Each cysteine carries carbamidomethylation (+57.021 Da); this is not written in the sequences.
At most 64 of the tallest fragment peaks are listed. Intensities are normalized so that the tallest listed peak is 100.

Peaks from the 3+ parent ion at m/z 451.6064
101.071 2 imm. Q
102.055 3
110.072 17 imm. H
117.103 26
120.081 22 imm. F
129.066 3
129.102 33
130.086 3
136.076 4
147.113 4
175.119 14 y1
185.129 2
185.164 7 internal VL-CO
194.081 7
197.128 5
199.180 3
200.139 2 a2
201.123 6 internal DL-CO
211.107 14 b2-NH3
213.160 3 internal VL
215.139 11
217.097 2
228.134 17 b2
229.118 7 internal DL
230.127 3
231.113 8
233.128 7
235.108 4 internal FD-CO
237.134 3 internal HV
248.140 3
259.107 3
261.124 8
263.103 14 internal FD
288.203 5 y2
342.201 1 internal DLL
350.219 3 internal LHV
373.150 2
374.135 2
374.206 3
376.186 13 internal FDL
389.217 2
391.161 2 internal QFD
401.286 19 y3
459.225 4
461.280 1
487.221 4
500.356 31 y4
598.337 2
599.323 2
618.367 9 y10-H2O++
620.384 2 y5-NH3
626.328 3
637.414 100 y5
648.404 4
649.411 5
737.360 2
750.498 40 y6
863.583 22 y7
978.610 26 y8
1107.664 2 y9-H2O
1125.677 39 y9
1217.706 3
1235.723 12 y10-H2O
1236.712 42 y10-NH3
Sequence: VQFDLLHVLLR 0.99
Monoisotopic mass: 1351.7976 Da
Mass error: -0.2 ppm
Observed mass: 1351.797 Da

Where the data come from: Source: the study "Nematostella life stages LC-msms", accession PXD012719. The sample is from Nematostella vectensis. Eggs dejellied with cysteine; lysis in 8 M urea/ammonium bicarbonate, DTT/iodoacetamide, trypsin digestion, C18 StageTip desalting; nanoUHPLC 180-min gradient on 50 cm PepMap C18, Q Exactive Plus, data-dependent top-15 HCD. The peptides come from proteins digested with trypsin. Fragments with a clear isotope pattern were recalculated as singly charged ions.